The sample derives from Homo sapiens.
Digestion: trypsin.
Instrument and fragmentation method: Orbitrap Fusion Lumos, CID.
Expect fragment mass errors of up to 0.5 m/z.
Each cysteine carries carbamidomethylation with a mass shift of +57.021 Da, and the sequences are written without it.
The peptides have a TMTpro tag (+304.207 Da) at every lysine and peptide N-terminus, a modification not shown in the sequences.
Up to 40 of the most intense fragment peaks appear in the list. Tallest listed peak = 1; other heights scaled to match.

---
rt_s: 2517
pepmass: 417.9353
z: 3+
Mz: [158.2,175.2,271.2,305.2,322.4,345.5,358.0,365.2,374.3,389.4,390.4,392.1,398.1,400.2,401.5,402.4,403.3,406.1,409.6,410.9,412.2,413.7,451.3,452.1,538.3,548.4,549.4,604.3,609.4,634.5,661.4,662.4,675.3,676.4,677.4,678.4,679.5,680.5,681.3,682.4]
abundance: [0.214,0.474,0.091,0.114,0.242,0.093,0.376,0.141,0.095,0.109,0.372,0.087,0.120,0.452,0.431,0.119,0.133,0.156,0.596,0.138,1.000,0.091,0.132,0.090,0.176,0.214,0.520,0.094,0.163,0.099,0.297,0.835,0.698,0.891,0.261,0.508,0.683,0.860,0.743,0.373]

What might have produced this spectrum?
#1 LGAPASK: 0.90

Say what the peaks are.
305.2 -> y3(2+), 322.4 -> b4(2+), 358.0 -> b5(2+), 389.4 -> y5(2+), 390.4 -> a1, 412.2 -> precursor-18(3+), 451.3 -> y1, 538.3 -> y2, 609.4 -> y3

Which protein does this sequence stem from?
Chromobox protein homolog 2 (CBX2, Q14781), residues 193 to 199 (other genes whose proteins hold it: 1).

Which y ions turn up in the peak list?
y1, y2, y3 and y5.